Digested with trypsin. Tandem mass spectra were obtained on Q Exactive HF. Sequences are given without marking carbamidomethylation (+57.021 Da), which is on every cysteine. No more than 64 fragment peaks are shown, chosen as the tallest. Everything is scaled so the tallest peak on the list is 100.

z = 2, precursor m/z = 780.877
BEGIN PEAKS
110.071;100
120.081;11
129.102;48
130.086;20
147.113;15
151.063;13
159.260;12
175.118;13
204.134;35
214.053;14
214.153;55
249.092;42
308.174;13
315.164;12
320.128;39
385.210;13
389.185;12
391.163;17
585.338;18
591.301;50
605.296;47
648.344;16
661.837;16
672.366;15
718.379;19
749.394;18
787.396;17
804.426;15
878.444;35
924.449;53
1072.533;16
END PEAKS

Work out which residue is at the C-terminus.
Lysine (K).

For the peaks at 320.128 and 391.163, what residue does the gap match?
The gap comes to 71.035. The residue that fits is alanine (A), residue mass 71.037.

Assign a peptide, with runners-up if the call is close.
TM[Oxidation]AAFVHDSPNNLK
Probability: 99%

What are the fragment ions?
110.07 [H immonium], 120.08 [F immonium], 129.10 [y1-H2O], 130.09 [y1-NH3], 147.11 [y1], 249.09 [b2], 320.13 [b3], 391.16 [b4], 585.34 [y5], 672.37 [y6], 787.40 [y7], 924.45 [y8]

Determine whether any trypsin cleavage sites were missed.
Zero missed sites.

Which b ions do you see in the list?
b2, b3 and b4.

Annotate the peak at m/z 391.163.
m/z 391.163 represents b4, namely the first 4 residues (TMAA), charge 1+.

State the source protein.
Maltase (DPMN_083432, A0A9D3Y8W0), residues 1512 to 1525.